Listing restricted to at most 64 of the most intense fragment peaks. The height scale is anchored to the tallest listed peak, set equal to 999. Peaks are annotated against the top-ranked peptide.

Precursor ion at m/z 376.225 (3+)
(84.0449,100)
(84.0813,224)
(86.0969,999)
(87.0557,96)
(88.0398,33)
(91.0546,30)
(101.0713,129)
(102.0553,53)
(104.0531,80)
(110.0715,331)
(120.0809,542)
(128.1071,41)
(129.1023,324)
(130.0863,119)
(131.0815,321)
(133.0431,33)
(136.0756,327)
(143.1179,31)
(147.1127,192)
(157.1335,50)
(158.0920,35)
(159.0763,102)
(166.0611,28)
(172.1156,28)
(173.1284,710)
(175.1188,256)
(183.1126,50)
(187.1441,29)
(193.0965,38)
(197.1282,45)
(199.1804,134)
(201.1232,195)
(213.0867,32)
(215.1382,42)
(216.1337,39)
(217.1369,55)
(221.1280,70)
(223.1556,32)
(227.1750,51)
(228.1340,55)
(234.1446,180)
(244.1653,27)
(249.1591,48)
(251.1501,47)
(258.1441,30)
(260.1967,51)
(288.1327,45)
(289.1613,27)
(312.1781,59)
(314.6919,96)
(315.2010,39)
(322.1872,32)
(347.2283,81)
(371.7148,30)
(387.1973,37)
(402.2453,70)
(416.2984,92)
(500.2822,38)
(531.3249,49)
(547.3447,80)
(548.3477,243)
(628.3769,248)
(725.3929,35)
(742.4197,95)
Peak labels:
- imm L/I, 86.0969
- a2, 131.0815
- y1, 175.1188
- y5, 628.3769
- imm K-NH3, 84.0813
- b2, 159.0763
- y5++, 314.6919
- imm N, 87.0557
- y6, 742.4197
- y3, 416.2984
- y4, 531.3249
- y1-NH3, 158.0920
- y6-NH3, 725.3929
- imm D, 88.0398
- y6++, 371.7148
- a3, 244.1653
Candidate: SALLNPDLKR - 99%
Calculated monoisotopic mass: 1125.6506 Da
Share of listed intensity explained: 35%
Protein: Lysozyme like 4 (LYZL4, A0AC11CB81)
Species: Ovis aries
Precursor neutral mass: 1125.653 Da
Cleavage: one end was not made by the enzyme
Order taken from the database: S1-A2, L8-K9

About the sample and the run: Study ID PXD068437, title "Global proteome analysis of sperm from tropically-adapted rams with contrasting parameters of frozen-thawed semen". The origin of the sample is Ovis aries. Sample details: strain: hair sheep. Protease: trypsin. Instrument: Q Exactive Plus.